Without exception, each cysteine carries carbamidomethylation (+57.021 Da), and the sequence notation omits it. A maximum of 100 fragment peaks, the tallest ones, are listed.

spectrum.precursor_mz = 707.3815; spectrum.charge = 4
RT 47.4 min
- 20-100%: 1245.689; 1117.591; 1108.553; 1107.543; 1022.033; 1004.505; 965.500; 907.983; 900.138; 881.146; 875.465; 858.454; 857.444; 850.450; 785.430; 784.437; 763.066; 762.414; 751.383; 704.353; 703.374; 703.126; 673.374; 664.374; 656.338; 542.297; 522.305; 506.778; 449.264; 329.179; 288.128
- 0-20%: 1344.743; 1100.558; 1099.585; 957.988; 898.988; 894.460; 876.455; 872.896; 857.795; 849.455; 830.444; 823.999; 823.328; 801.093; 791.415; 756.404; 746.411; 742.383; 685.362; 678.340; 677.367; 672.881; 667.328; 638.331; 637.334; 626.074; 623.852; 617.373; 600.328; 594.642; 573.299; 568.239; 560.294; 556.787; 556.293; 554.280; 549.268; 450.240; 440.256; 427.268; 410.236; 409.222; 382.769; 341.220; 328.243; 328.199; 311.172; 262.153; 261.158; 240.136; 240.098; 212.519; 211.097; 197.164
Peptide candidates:
* KGAAVDGGKLDVGNAEVKLEEENRSLK	confident, 99%
Modifications: none; Molecular formula: C119H204N36O43; Share of listed intensity explained: 61%; Bond coverage: 19 of 26; Residues whose order the peaks leave open: G13-A15, N23-K27
Ion assignments: 858.454 [y15(2+)]; 703.374 [precursor-NH3(4+) iso1]; 703.126 [precursor-NH3(4+)]; 965.500 [y17(2+)]; 907.983 [y16(2+)]; 900.138 [y26(3+)]; 1117.591 [y9]; 1022.033 [y18(2+)]; 1004.505 [y8]; 542.297 [b6]; 506.778 [b11(2+)]; 875.465 [y7]; 784.437 [b9]; 1245.689 [y10]; 449.264 [b10(2+)]; 656.338 [b8]; 762.414 [y21(3+)]; 664.374 [y11-NH3(2+)]; 881.146 [y25(3+)]; 857.444 [y24(3+)]; 617.373 [y5]; 746.411 [y6]; 328.199 [b4]; 791.415 [b17(2+)]; 672.881 [y11(2+)]; 1344.743 [y11]; 1099.585 [y9-H2O]; 427.268 [b5]; 1100.558 [y9-NH3]; 262.153 [b9(3+)]; 638.331 [b8-H2O]; 440.256 [b10-H2O(2+)]; 898.988 [y16-H2O(2+)]; 849.455 [y15-H2O(2+)]; 677.367 [b15(2+)]; 311.172 [b4-NH3]; 240.136 [b3-NH3]; 410.236 [b5-NH3]

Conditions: Sample: Homo sapiens. The sample: strain: U2OS; treatment: hydroxyurea; time: 2 h; extract: His10-SUMO-2 conjugate purification (denaturing). Protease used: trypsin. Spectra were acquired by HCD fragmentation.